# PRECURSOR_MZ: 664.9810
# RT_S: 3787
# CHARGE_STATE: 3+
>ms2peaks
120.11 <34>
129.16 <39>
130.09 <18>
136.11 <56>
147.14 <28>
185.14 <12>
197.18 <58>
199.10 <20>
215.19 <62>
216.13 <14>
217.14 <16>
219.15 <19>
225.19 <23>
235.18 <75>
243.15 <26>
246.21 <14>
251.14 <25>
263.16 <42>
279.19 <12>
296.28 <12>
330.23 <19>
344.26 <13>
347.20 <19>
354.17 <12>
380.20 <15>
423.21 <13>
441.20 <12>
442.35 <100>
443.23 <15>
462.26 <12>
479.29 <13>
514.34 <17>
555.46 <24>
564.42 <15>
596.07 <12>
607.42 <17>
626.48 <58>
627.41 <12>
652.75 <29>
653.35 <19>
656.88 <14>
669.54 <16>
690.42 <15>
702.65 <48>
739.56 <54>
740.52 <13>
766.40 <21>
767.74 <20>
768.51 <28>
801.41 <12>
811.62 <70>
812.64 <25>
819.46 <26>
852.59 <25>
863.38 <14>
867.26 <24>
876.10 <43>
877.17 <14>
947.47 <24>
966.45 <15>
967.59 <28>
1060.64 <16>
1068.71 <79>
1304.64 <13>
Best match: ELESMVDELKEDIDAEK
Posterior probability: 0.99
Lower-ranked matches: none
Precursor mass error: -1.7 ppm
Intensity explained: 35%
Cleavages seen: 12 of 16
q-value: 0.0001
Protein: Uncharacterized protein (A0A913XA20)
Location: 1111-1127
Neutral mass: 1991.921 Da
Residues the ladder does not order: E1-L2, D7-E8, D12-I13, A15-E16
Fragment ions: 811.62 -> y14^2 | 215.19 -> a2 | 702.65 -> y12^2 | 876.10 -> y15^2 | 129.16 -> y1-H2O | 652.75 -> y11^2 or b11^2 | 147.14 -> y1 | 243.15 -> b2 | 819.46 -> y7 | 947.47 -> y8 | 225.19 -> b2-H2O | 766.40 -> b13^2 | 767.74 -> y13^2 | 330.23 -> y3-NH3 | 347.20 -> y3 | 1060.64 -> y9 | 690.42 -> y6 | 344.26 -> a3 | 1304.64 -> y11 | 441.20 -> b4-H2O | 354.17 -> b3-H2O or y9^3 | 462.26 -> y4 | 801.41 -> y7-H2O

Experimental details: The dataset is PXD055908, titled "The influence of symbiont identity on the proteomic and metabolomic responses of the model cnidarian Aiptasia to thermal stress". Sample source (organism): Exaiptasia diaphana. Conditions of this sample: material: host tissue fraction (symbionts removed). Digestion protease: trypsin. Run on Orbitrap Fusion Lumos, fragmented with HCD. Fragment m/z values are accurate only to about 0.5.